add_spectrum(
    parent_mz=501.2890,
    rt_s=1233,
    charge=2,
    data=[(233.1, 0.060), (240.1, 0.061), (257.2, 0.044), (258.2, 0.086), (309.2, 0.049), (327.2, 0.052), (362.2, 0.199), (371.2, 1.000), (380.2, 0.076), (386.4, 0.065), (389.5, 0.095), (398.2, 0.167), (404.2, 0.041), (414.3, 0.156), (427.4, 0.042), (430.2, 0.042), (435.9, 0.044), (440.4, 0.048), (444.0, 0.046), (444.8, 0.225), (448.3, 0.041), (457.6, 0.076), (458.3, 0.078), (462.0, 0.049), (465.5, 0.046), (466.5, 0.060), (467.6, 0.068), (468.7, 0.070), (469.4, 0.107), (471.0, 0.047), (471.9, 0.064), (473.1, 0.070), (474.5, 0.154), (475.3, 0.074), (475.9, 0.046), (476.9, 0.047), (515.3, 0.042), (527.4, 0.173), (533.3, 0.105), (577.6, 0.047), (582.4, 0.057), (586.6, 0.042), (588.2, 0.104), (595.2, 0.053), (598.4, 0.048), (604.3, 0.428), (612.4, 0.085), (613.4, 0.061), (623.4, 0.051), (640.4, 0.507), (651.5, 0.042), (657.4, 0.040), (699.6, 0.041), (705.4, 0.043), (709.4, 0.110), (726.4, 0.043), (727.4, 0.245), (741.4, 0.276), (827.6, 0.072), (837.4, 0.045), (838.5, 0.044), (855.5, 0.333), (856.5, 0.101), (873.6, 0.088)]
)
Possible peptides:
#1 RQELLSQK, confident, 99%
Elemental formula: C42H76N14O14; Calculated monoisotopic mass: 1000.5665 Da; Precursor error: -3.1 ppm; Backbone bonds with an ion: 5 of 7; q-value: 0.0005; Stretches of unproven order: R1-E3
Assignments: 258.2 y2-NH3; 362.2 y3; 414.3 b3; 458.3 y4-NH3; 527.4 b4; 612.4 a5; 623.4 b5-NH3; 640.4 b5; 709.4 b6-H2O; 727.4 b6; 837.4 b7-H2O; 855.5 b7; 856.5 b7+i

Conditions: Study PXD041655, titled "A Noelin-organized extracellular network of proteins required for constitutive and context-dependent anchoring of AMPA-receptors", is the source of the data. Species listed for the study: Mus musculus and Rattus norvegicus. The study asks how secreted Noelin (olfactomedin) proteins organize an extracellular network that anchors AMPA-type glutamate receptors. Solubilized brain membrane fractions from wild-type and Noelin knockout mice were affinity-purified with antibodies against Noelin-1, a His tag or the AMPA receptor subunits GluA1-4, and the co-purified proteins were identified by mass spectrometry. Sample conditions: method: Orbitrap Elite, nanoLC-MS/MS, CID top-10, positive; genotype: Noelin-1/2/3 triple knockout; treatment: affinity purification with anti-GluA1-4 antibody mix. enzyme=trypsin. For these spectra the fragmentation method was CID. The fragment scans are low resolution (about ±0.5 m/z).